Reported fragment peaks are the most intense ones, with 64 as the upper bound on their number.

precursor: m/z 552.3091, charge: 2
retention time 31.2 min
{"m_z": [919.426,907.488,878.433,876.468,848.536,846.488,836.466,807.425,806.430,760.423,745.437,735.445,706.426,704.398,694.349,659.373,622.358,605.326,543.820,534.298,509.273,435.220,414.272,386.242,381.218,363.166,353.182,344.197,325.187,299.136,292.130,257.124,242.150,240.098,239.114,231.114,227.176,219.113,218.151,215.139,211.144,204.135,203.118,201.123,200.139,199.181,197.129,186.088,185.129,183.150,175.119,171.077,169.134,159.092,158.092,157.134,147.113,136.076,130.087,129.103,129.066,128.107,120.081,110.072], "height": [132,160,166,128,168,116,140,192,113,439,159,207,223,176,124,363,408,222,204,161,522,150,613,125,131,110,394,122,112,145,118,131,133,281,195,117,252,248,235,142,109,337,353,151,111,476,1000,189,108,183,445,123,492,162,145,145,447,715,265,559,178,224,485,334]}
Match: (+26.02)-LGFTGSTPIGK
Confidence: fairly confident
Other candidates: none close
Monoisotopic mass: 1102.6023 Da | Mass error: +1.3 ppm | Cleavages seen: 6 of 10 | Neutral mass: 1102.604 Da | Order taken from the database: L1-G2, G5-T7, P8-I9
Labelled peaks:
120.081,Imm-F
129.103,y1-H2O
130.087,y1-NH3
147.113,y1
169.134,a2
197.129,b2
204.135,y2
344.197,b3
363.166,internal GFTG
414.272,y4
659.373,y7
760.423,y8
907.488,y9

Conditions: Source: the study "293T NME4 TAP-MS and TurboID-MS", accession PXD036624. In terms of species, the sample is from Homo sapiens. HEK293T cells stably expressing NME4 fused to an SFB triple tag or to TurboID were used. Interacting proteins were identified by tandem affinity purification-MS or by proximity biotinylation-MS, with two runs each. Recorded for this sample: strain: HEK293T; material: cells; treatment: bait: NME4. Proteins were cut into peptides with trypsin. The mass spectrometer used was Q Exactive HF, with HCD as the fragmentation method.